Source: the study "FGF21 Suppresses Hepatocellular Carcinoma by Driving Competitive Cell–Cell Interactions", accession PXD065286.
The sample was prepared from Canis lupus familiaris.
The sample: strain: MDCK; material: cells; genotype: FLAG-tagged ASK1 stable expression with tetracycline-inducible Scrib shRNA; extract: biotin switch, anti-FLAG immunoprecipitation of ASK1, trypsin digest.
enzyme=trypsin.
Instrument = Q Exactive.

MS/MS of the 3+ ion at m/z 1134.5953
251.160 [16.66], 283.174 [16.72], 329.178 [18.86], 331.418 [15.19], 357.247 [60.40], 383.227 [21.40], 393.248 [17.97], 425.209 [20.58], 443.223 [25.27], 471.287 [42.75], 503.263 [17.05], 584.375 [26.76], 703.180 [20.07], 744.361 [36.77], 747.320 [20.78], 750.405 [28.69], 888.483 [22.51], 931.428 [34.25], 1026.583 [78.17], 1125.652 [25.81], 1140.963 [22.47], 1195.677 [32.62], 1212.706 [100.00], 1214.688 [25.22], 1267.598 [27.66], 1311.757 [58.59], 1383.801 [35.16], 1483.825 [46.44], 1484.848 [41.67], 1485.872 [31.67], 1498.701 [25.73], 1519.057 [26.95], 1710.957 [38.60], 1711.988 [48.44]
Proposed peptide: GGLNSSM(ox)SVVGGYGGPGVVGGITAVSVNQSLLNPLK
Confidence in the match: 90%
Monoisotopic mass: 3400.7661 Da; Precursor mass error: -0.6 ppm; Intensity explained: 52%
Matched peaks: 329.178 is int QSL, 357.247 is y3, 443.223 is int NQSL, 471.287 is y4, 584.375 is y5, 931.428 is b10-NH3, 1026.583 is y9, 1125.652 is y10, 1195.677 is y11-NH3, 1212.706 is y11, 1311.757 is y12, 1483.825 is y14, 1710.957 is y17